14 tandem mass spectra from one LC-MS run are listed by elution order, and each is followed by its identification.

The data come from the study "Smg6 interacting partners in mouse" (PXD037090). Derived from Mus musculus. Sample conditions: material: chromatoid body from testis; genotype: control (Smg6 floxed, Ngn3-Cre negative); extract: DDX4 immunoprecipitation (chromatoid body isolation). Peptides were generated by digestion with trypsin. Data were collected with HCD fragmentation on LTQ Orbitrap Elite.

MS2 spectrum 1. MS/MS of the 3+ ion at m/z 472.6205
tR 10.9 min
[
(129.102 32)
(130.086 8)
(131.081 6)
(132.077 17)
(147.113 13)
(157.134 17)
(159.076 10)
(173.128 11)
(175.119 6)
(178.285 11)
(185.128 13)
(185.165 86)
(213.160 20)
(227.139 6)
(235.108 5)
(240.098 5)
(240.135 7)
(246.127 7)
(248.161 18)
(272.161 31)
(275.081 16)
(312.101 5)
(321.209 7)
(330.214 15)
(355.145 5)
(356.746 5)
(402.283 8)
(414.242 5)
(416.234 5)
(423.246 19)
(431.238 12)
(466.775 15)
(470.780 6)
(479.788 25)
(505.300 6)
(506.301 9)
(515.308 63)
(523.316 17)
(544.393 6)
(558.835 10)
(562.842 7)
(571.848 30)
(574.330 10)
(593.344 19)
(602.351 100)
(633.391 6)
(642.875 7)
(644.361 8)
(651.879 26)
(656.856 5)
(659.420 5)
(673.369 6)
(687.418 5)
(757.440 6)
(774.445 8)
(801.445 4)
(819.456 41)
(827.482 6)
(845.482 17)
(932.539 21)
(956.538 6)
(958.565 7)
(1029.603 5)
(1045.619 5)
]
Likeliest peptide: LVSALLGEKKETK (secure)
Peaks accounted for: 129.102 is y1-H2O | 130.086 is y1-NH3 | 131.081 is int SA-CO | 147.113 is y1 | 157.134 is int AL-CO | 159.076 is int SA | 185.128 is int AL | 185.165 is a2 | 213.160 is b2 | 248.161 is y2 | 272.161 is int SAL | 466.775 is y8++ | 505.300 is y4 | 523.316 is y9++ | 558.835 is y10++ | 593.344 is y11-H2O++ | 602.351 is y11++ | 633.391 is y5 | 642.875 is y12-H2O++ | 651.879 is y12++ | 801.445 is y7-H2O | 819.456 is y7 | 932.539 is y8 | 1045.619 is y9
Another precursor seems to contribute: NC[+57.0215]LALADDRKLK (3+, m/z 472.93): 275.081 is b2 | 544.393 is y4 | 659.420 is y5 | 774.445 is y6 | 845.482 is y7 | 958.565 is y8 | 1029.603 is y9

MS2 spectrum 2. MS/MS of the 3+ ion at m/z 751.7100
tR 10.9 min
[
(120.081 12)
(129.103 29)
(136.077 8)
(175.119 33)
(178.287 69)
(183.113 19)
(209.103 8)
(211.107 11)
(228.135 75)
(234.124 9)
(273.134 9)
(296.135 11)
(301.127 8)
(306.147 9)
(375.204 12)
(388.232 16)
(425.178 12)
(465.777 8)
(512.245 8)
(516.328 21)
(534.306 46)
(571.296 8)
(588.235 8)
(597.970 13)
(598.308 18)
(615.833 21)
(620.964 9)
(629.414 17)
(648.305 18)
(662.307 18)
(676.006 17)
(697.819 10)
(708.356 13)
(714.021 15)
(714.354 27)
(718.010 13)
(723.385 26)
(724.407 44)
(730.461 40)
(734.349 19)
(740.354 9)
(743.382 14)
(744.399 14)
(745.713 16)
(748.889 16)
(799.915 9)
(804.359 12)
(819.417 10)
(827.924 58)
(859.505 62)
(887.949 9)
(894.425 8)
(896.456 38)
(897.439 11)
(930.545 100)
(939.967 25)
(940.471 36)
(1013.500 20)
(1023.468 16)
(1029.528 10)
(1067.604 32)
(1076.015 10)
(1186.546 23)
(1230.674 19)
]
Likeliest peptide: LNFSHGTHEYHAETIKNVR (secure)
Protein: Pyruvate kinase PKM (Pkm, P52480)
Peaks accounted for: 120.081 is imm F | 136.077 is imm Y | 175.119 is y1 | 209.103 is int HA | 211.107 is b2-NH3 | 228.135 is b2 | 296.135 is int HGT | 375.204 is b3 | 388.232 is y3 | 425.178 is int GTHE | 465.777 is y8++ | 512.245 is b9++ | 516.328 is y4 | 534.306 is y9++ | 615.833 is y10++ | 629.414 is y5 | 662.307 is b11++ | 676.006 is y17+++ | 697.819 is b12++ | 714.021 is y18+++ | 714.354 is y18+++ 13C | 730.461 is y6 | 740.354 is b7-NH3 | 745.713 is p-H2O+++ | 748.889 is y12++ | 804.359 is b14-NH3++ | 819.417 is y14-NH3++ | 827.924 is y14++ | 859.505 is y7 | 887.949 is y15-NH3++ | 894.425 is b8 | 896.456 is y15++ | 930.545 is y8 | 939.967 is y16++ | 940.471 is y16++ 13C | 1013.500 is y17++ | 1023.468 is b9 | 1067.604 is y9 | 1186.546 is b10 | 1230.674 is y10

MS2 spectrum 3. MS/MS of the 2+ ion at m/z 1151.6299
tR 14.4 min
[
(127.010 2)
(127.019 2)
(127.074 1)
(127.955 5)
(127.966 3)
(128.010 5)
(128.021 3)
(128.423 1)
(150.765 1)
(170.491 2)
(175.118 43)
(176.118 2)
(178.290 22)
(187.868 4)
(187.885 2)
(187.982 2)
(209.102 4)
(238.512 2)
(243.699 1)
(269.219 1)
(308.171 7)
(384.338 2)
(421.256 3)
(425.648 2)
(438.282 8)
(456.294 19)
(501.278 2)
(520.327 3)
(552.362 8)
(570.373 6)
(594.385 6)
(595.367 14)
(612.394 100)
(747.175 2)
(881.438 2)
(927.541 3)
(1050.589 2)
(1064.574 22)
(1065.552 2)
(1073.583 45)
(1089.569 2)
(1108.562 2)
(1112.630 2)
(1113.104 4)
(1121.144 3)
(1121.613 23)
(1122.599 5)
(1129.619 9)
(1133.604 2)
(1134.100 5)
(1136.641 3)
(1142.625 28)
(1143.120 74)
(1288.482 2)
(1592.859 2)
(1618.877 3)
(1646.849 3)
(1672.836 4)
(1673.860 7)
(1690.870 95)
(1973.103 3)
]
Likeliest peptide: AHVIVMAATNRPNSIDPALRR (probable)
Protein: Transitional endoplasmic reticulum ATPase (Vcp, Q01853)
Peaks accounted for: 175.118 is y1 | 209.102 is b2 | 308.171 is b3 | 421.256 is b4 | 438.282 is int PALR | 520.327 is b5 | 595.367 is y5-NH3 | 612.394 is y5 | 927.541 is y8 | 1064.574 is b20++ | 1121.613 is y10-NH3 | 1142.625 is p-H2O++ | 1143.120 is p-NH3++ | 1672.836 is b16-H2O | 1673.860 is b16-NH3 | 1690.870 is b16

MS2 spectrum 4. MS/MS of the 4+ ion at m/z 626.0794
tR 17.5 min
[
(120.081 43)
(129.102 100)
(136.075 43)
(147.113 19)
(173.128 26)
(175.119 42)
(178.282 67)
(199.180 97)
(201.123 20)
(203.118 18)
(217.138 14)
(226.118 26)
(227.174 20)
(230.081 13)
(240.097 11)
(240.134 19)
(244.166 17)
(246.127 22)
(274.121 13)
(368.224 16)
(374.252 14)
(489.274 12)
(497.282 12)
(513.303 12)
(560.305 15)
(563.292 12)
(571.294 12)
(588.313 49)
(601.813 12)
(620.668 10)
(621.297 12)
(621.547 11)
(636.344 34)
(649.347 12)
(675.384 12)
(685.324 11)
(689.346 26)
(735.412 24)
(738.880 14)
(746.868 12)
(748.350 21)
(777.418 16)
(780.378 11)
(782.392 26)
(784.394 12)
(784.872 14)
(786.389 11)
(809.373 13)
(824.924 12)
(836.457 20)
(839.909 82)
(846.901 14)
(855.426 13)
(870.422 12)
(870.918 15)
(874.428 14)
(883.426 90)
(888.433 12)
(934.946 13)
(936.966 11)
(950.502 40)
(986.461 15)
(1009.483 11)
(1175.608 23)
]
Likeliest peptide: LIGDAAKNQVAMNPQNTVFDAKR (probable)
Peaks accounted for: 120.081 is imm F | 175.119 is y1 | 199.180 is a2 | 227.174 is b2 | 374.252 is y3 | 489.274 is y4 | 588.313 is y10++ | 636.344 is y5 | 735.412 is y6 | 836.457 is y7 | 950.502 is y8 | 1175.608 is y10

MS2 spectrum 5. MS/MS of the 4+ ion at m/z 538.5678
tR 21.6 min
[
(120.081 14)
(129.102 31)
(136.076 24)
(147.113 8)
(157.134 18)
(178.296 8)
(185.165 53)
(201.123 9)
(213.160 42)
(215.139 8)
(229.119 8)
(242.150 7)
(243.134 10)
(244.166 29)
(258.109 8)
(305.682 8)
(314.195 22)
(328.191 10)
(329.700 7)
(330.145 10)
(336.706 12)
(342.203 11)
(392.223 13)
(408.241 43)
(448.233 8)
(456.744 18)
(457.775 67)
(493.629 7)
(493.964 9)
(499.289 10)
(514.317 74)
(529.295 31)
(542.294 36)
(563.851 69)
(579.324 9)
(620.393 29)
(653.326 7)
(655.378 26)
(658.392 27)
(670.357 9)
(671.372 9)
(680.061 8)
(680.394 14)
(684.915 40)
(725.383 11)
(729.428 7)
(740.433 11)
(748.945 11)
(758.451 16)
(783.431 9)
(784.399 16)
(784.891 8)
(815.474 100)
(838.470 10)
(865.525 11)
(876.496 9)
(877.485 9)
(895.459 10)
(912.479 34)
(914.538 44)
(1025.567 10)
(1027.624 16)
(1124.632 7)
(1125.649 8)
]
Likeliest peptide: LDKGQIQEIVLVGGSTRIPK (secure)
Peaks accounted for: 129.102 is y1-H2O | 147.113 is y1 | 185.165 is int IV-CO | 201.123 is a2 | 213.160 is int IV | 215.139 is int EI-CO | 229.119 is b2 | 242.150 is int QI | 243.134 is int EI | 244.166 is y2 | 258.109 is int QE | 328.191 is b6++ | 342.203 is int EIV | 392.223 is b7++ | 408.241 is y8++ | 448.233 is b8-NH3++ | 456.744 is b8++ | 457.775 is y9++ | 514.317 is y10++ | 542.294 is b5 | 563.851 is y11++ | 620.393 is y12++ | 655.378 is b6 | 680.061 is y19+++ | 680.394 is y19+++ 13C | 684.915 is y13++ | 748.945 is y14++ | 758.451 is y7 | 783.431 is b7 | 815.474 is y8 | 895.459 is b8-NH3 | 912.479 is b8 | 914.538 is y9 | 1025.567 is b9 | 1027.624 is y10 | 1124.632 is b10

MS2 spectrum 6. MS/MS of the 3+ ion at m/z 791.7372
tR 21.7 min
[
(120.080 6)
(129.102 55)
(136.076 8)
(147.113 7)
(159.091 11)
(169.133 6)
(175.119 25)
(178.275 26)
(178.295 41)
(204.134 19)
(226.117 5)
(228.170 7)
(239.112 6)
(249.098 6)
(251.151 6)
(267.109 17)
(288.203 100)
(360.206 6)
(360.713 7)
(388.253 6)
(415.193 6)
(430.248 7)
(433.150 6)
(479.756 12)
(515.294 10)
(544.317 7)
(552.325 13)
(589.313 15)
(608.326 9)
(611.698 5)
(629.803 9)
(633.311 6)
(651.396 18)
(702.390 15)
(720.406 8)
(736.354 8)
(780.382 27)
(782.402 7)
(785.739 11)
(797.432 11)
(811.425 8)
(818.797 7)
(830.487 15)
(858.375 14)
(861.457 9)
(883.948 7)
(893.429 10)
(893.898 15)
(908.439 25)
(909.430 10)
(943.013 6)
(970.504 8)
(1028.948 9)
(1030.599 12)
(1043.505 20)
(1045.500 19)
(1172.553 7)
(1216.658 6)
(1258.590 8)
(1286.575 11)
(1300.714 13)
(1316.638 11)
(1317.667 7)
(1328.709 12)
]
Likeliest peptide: RGPQLVC[+57.0215]TGSDDGTVKLWDIR (secure)
Protein: U5 small nuclear ribonucleoprotein 40 kDa protein (Snrnp40, Q6PE01)
Peaks accounted for: 159.091 is imm W | 175.119 is y1 | 288.203 is y2 | 544.317 is y9++ | 552.325 is b5 | 589.313 is y4 | 651.396 is b6 | 702.390 is y5 | 785.739 is p-H2O+++ | 811.425 is b7 | 830.487 is y6 | 883.948 is b17-H2O++ | 1030.599 is y8 | 1043.505 is b19++ | 1258.590 is a12 | 1286.575 is b12 | 1317.667 is y11

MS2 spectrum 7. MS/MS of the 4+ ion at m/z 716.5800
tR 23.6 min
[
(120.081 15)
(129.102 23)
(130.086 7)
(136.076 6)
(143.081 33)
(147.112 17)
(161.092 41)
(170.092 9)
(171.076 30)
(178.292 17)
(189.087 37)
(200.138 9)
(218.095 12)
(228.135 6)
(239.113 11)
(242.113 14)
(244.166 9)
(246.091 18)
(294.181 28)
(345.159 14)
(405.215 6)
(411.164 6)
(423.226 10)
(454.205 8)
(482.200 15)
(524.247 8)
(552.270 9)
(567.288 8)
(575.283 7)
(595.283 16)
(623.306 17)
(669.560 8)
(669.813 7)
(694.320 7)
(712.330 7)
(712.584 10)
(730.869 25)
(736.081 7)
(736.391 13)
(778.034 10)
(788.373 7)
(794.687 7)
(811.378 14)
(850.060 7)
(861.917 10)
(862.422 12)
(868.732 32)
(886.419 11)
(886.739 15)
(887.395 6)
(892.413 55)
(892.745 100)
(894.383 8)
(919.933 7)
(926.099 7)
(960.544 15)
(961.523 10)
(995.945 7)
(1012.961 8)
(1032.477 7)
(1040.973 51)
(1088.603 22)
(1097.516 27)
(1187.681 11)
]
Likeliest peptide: STAGDTHLGGEDFDNRMVSHLAEEFK (secure)
Peaks accounted for: 120.081 is imm F | 129.102 is y1-H2O | 130.086 is y1-NH3 | 147.112 is y1 | 161.092 is a2 | 171.076 is b2-H2O | 189.087 is b2 | 228.135 is int LGG | 239.113 is int TH | 242.113 is b3-H2O | 294.181 is y2 | 405.215 is y3-H2O | 411.164 is int GDTH | 423.226 is y3 | 552.270 is y4 | 623.306 is y5 | 669.560 is y24++++ | 669.813 is y24++++ 13C | 694.320 is y18+++ | 712.330 is p-NH3++++ | 712.584 is p-NH3++++ 13C | 730.869 is y12++ | 736.391 is y6 | 788.373 is y13++ | 811.378 is y21+++ | 861.917 is y14++ | 862.422 is y14++ 13C | 868.732 is y23+++ | 892.413 is y24+++ | 892.745 is y24+++ 13C | 894.383 is b17-NH3++ | 926.099 is y25+++ | 995.945 is b19++ | 1032.477 is y18-NH3++ | 1040.973 is y18++ | 1097.516 is y19++

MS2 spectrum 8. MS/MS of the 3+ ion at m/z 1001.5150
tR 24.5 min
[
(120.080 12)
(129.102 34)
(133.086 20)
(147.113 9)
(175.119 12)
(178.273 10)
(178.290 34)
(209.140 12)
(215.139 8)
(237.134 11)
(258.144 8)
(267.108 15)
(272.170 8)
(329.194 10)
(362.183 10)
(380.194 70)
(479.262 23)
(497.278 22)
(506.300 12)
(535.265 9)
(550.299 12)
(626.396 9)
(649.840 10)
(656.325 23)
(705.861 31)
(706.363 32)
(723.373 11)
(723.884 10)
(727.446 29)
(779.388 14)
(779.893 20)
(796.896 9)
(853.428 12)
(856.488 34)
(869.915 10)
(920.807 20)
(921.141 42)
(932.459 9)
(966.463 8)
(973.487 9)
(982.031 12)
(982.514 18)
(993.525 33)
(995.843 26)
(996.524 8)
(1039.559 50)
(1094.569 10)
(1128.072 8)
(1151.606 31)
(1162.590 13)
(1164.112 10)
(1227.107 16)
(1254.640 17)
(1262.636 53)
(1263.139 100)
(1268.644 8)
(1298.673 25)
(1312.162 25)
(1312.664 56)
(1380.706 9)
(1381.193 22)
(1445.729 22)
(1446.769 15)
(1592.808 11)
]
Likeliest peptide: IEHVAEANRYQVFFFGTHETALLGPR (secure)
Protein: HDGF like 1 (Hdgfl1, Q2VPR5)
Peaks accounted for: 120.080 is imm F | 175.119 is y1 | 209.140 is int HV-CO | 215.139 is a2 | 237.134 is int HV | 267.108 is int EH | 272.170 is y2 | 329.194 is y3 | 362.183 is b3-H2O | 380.194 is b3 | 479.262 is b4 | 497.278 is y9++ | 550.299 is b5 | 626.396 is y6 | 649.840 is y12++ | 656.325 is b11++ | 705.861 is b12++ | 706.363 is b12++ 13C | 723.373 is y13++ | 727.446 is y7 | 779.388 is b13++ | 779.893 is b13++ 13C | 856.488 is y8 | 920.807 is y24+++ | 921.141 is y24+++ 13C | 995.843 is p-NH3+++ | 1151.606 is y11 | 1162.590 is y20++ | 1227.107 is y21++ | 1262.636 is y22++ | 1263.139 is y22++ 13C | 1298.673 is y12 | 1312.162 is y23++ | 1312.664 is y23++ 13C | 1380.706 is y24++ | 1445.729 is y13 | 1592.808 is y14

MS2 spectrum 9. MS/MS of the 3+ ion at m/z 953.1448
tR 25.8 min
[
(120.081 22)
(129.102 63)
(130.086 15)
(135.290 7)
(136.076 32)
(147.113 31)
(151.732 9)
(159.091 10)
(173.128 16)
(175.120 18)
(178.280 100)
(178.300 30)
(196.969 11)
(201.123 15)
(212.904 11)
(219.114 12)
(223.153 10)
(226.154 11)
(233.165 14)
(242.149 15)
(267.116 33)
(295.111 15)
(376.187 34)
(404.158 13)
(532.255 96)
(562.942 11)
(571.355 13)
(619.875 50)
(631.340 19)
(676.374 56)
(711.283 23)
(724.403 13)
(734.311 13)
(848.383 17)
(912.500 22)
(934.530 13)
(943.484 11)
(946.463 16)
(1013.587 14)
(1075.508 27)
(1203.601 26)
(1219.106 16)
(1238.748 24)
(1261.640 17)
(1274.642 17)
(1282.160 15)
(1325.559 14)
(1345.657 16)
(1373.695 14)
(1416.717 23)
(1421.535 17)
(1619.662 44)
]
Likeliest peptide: YMAC[+57.0215]C[+57.0215]MLYRGDVVPKDVNVAIAAIK (probable)
Protein: Tubulin alpha-8 chain (Tuba8, Q9JJZ2)
Peaks accounted for: 129.102 is y1-H2O | 130.086 is y1-NH3 | 136.076 is imm Y | 147.113 is y1 | 267.116 is a2 | 295.111 is b2 | 571.355 is y11++ | 619.875 is y12++ | 711.283 is b11++ | 1013.587 is y10 | 1238.748 is y12 | 1282.160 is y23++ | 1421.535 is b11 | 1619.662 is b13

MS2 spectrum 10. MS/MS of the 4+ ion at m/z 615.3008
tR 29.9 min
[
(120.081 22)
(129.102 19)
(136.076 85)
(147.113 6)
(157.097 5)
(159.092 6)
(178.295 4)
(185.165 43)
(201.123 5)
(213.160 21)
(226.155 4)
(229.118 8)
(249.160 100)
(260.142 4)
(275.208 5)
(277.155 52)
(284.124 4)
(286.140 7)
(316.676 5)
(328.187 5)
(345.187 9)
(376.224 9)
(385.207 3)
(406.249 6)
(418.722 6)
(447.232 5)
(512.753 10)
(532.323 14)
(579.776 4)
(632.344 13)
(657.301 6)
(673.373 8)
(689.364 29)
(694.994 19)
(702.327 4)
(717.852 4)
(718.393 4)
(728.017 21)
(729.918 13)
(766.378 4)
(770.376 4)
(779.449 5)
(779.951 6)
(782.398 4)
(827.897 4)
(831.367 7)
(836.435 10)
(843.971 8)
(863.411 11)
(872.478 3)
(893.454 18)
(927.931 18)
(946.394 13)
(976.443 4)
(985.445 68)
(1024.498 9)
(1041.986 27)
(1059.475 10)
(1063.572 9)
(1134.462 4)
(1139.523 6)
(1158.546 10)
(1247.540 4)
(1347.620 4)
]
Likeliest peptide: YLVLDEADRMLDMGFGPEMKK (secure)
Protein: ATP-dependent RNA helicase DDX4 (Ddx4, Q61496)
Peaks accounted for: 120.081 is imm F | 129.102 is y1-H2O | 136.076 is imm Y | 147.113 is y1 | 185.165 is int LV-CO | 201.123 is int LD-CO | 213.160 is int LV | 229.118 is int LD | 249.160 is a2 | 260.142 is int MK | 275.208 is y2 | 277.155 is b2 | 284.124 is int GPE | 316.676 is y5++ | 328.187 is int VLD | 345.187 is y6++ | 376.224 is b3 | 406.249 is y3 | 418.722 is y7++ | 447.232 is y8++ | 512.753 is y9++ | 632.344 is y5 | 657.301 is y17+++ | 689.364 is y6 | 694.994 is y18+++ | 717.852 is b12++ | 728.017 is y19+++ | 770.376 is y13++ | 827.897 is y14++ | 836.435 is y7 | 863.411 is y15++ | 893.454 is y8 | 927.931 is y16++ | 976.443 is y17-H2O++ | 985.445 is y17++ | 1024.498 is y9 | 1041.986 is y18++ | 1139.523 is y10

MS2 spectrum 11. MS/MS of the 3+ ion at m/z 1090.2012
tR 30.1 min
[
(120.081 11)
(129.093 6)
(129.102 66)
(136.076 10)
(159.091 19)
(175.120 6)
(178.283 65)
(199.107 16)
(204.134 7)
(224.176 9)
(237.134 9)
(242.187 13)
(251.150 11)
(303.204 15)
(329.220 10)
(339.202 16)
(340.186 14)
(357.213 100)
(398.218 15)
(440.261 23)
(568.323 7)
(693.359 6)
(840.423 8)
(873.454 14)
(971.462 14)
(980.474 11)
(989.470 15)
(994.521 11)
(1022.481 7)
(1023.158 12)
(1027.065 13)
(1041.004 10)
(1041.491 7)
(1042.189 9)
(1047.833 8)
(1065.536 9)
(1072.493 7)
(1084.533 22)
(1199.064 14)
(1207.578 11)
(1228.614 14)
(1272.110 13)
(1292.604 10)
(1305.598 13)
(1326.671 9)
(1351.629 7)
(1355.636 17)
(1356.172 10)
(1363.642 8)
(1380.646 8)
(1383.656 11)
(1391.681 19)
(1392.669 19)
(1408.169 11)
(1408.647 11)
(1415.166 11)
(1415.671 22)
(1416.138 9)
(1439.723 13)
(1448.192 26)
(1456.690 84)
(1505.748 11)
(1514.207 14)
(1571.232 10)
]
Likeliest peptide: KLDPGSEETQTLVREYFSWEGTFQHVGK (probable)
Protein: Elongation factor 1-gamma (Eef1g, Q9D8N0)
Peaks accounted for: 120.081 is imm F | 129.102 is y1-H2O | 136.076 is imm Y | 159.091 is imm W | 204.134 is y2 | 224.176 is b2-H2O | 237.134 is int HV | 242.187 is b2 | 303.204 is y3 | 329.220 is a3 | 339.202 is b3-H2O | 340.186 is b3-NH3 | 357.213 is b3 | 440.261 is y4 | 568.323 is y5 | 873.454 is y8 | 971.462 is y25+++ | 1041.004 is b18++ | 1084.533 is p-NH3+++ | 1408.169 is y24++ | 1415.166 is b24++ | 1415.671 is b24++ 13C | 1448.192 is y25-NH3++ | 1456.690 is y25++ | 1514.207 is y26++

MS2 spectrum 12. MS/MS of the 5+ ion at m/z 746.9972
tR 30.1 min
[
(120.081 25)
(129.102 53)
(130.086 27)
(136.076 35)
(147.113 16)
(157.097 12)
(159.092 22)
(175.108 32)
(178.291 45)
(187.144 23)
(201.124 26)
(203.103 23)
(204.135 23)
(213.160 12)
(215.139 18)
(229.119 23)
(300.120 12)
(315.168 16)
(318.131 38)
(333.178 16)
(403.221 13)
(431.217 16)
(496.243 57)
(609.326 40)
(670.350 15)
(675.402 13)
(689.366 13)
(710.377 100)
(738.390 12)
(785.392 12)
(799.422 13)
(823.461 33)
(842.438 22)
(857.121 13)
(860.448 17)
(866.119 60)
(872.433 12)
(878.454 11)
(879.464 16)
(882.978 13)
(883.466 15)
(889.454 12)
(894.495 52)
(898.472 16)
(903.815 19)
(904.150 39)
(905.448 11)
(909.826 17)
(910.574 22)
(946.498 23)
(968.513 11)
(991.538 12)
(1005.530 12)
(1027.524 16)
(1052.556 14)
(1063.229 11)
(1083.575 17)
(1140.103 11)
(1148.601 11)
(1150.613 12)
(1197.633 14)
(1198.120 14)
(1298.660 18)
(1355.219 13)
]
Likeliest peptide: TTDLLTDWEKTKPVTGNLRPEEALQALTIYEGK (secure)
Protein: Cytoplasmic dynein 1 heavy chain 1 (Dync1h1, Q9JHU4)
Peaks accounted for: 129.102 is y1-H2O | 130.086 is y1-NH3 | 136.076 is imm Y | 147.113 is y1 | 159.092 is imm W | 175.108 is a2 | 187.144 is int LT-CO | 201.124 is int VT | 203.103 is b2 | 204.135 is y2 | 215.139 is int LT | 229.119 is int DL | 300.120 is b3-H2O | 315.168 is y3-H2O | 318.131 is b3 | 333.178 is y3 | 403.221 is y7-H2O++ | 431.217 is b4 | 496.243 is y4 | 609.326 is y5 | 710.377 is y6 | 799.422 is b21+++ | 823.461 is y7 | 842.438 is b22+++ | 866.119 is b23+++ | 894.495 is y8 | 903.815 is b24+++ | 904.150 is b24+++ 13C | 946.498 is b25+++ | 1005.530 is y9-NH3 | 1063.229 is y28+++ | 1298.660 is b23++ | 1355.219 is b24++

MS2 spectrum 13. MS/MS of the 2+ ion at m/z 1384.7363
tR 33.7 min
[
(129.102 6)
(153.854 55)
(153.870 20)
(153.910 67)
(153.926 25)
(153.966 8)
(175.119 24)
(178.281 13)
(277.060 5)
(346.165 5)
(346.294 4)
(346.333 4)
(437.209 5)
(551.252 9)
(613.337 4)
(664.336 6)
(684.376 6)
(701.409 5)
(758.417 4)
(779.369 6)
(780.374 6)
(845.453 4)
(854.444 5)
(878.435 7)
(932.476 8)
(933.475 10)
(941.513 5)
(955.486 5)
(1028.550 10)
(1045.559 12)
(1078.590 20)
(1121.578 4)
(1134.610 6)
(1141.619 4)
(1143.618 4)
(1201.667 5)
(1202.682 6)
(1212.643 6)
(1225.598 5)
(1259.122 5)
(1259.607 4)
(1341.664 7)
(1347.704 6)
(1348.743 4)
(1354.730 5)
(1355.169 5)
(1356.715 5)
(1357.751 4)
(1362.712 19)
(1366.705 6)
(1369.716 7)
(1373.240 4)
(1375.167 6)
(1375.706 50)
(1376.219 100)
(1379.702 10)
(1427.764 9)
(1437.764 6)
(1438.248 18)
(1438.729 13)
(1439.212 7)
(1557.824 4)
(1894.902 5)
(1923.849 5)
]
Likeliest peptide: GGQLQEQLTQQLSQALSSAVAGRLER (probable)
Protein: Enhancer of mRNA-decapping protein 4 (Edc4, Q3UJB9)
Peaks accounted for: 175.119 is y1 | 613.337 is y5-NH3 | 684.376 is y6-NH3 | 701.409 is y6 | 854.444 is b8 | 941.513 is y9-NH3 | 955.486 is b9 | 1028.550 is y10-NH3 | 1045.559 is y10 | 1078.590 is y20++ | 1134.610 is y21-NH3++ | 1141.619 is y11-NH3 | 1347.704 is y25-NH3++ | 1357.751 is y13 | 1376.219 is p-NH3++ | 1427.764 is y14-NH3

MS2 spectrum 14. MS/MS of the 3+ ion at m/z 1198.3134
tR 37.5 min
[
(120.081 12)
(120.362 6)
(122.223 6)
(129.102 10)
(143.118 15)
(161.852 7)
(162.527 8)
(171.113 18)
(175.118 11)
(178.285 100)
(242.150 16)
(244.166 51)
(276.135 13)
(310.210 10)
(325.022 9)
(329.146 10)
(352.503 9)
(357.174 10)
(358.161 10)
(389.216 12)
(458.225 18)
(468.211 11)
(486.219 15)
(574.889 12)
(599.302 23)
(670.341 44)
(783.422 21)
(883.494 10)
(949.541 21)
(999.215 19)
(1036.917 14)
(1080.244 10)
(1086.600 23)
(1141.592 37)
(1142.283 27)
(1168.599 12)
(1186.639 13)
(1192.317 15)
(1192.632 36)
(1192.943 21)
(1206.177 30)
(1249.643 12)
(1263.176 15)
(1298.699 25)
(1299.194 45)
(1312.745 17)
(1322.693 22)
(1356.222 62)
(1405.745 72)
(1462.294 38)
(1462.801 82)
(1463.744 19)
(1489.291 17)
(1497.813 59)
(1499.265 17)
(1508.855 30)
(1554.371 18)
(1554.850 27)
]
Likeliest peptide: GLADELALVDADTNKLRGEALDLLHGSLFLSTPK (probable)
Protein: L-lactate dehydrogenase C chain (Ldhc, P00342)
Peaks accounted for: 120.081 is imm F | 129.102 is y1-H2O | 143.118 is a2 | 171.113 is b2 | 242.150 is b3 | 244.166 is y2 | 357.174 is b4 | 358.161 is int DEL | 458.225 is a5 | 468.211 is b5-H2O | 486.219 is b5 | 599.302 is b6 | 670.341 is b7 | 783.422 is b8 | 949.541 is y9 | 1086.600 is y10 | 1192.317 is p-H2O+++ | 1192.632 is p-NH3+++ | 1263.176 is y23++ | 1298.699 is y24++ | 1299.194 is y24++ 13C | 1312.745 is y12 | 1322.693 is b25++ | 1356.222 is y25++ | 1405.745 is y26++ | 1462.294 is y27++ | 1462.801 is y27++ 13C | 1489.291 is y28-NH3++ | 1497.813 is y28++ | 1554.371 is y29++